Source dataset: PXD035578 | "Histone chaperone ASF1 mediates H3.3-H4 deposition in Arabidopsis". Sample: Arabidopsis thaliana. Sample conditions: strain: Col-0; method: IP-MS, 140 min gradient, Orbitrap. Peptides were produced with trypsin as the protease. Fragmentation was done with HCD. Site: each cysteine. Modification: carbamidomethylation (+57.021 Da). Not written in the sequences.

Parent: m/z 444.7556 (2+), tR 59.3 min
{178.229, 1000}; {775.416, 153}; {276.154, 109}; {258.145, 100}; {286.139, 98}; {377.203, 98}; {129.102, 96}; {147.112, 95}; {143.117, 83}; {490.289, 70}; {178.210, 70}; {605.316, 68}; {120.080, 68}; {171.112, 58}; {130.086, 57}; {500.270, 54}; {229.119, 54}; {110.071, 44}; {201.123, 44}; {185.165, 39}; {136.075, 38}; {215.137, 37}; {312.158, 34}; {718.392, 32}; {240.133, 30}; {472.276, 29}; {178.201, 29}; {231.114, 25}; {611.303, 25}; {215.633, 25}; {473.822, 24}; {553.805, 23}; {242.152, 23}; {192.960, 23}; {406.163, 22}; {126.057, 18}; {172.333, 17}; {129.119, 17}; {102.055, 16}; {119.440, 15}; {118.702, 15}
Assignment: LGDIITEK
Conf.: 0.90
Theoretical neutral mass: 887.4964 Da
Mass error: +0.3 ppm
Bonds covered: 7 of 7
Labelled peaks: 102.055 Imm-E, 129.102 y1-H2O, 130.086 y1-NH3, 143.117 a2, 147.112 y1, 171.112 b2, 258.145 a3, 276.154 y2, 286.139 b3, 377.203 y3, 472.276 y4-H2O, 490.289 y4, 718.392 y6, 775.416 y7